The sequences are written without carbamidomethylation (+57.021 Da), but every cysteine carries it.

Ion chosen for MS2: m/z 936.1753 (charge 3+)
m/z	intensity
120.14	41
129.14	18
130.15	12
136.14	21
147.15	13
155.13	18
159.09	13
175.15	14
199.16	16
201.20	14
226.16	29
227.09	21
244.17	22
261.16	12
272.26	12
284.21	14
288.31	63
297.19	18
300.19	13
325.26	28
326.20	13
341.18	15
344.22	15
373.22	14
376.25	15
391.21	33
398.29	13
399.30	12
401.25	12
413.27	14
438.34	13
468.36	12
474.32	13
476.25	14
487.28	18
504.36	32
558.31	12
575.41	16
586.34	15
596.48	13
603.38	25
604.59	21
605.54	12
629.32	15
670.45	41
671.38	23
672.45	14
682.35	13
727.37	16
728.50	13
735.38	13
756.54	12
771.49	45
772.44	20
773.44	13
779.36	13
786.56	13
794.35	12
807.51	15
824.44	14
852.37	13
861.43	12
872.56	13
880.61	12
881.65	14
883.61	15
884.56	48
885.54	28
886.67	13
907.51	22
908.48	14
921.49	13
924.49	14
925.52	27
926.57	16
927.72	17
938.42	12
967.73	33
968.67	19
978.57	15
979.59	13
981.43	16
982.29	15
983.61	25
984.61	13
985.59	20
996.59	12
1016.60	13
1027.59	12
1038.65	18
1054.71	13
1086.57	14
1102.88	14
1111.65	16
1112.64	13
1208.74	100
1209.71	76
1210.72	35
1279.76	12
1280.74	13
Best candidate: QDFLVPTVGLGANNTAPGAVITPVADIR
Confidence: 99%
PTMs: none
Precursor mass error: +0.6 ppm
Cleavages seen: 16 of 27
Taxon: Exaiptasia diaphana
Residues whose order the peaks leave open: Q1-D2, P6-G9, L10-T15, P23-V24, A25-D26
Fragment assignments: 1208.74 y12, 1209.71 y12 isotope, 288.31 y2, 884.56 y8, 771.49 y7, 120.14 immonium F, 670.45 y6, 391.21 b3, 504.36 b4, 226.16 b2-H2O, 885.54 y8 isotope, 925.52 y19++, 983.61 y9, 603.38 b5, 671.38 y6 isotope, 244.17 b2, 772.44 y7 isotope, 487.28 b4-NH3, 1111.65 y11, 575.41 a5, 586.34 b5-NH3, 476.25 a4, 1102.88 y23++, 373.22 b3-H2O, 175.15 y1, 984.61 y9 isotope, 1054.71 y10, 474.32 y4, 872.56 a8, 1112.64 y11 isotope, 1279.76 y13

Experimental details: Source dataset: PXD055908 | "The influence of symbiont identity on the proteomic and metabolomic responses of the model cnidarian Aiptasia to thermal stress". The sample material stems from Exaiptasia diaphana. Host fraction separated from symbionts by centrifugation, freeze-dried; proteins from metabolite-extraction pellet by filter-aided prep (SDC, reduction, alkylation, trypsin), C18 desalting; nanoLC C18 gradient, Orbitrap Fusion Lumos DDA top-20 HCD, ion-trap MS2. Conditions of this sample: material: host tissue fraction (symbionts removed). Proteins were proteolysed with trypsin. Fragmentation was carried out by HCD, with Orbitrap Fusion Lumos as the instrument. Fragment masses are of low resolution, good to about 0.5 m/z.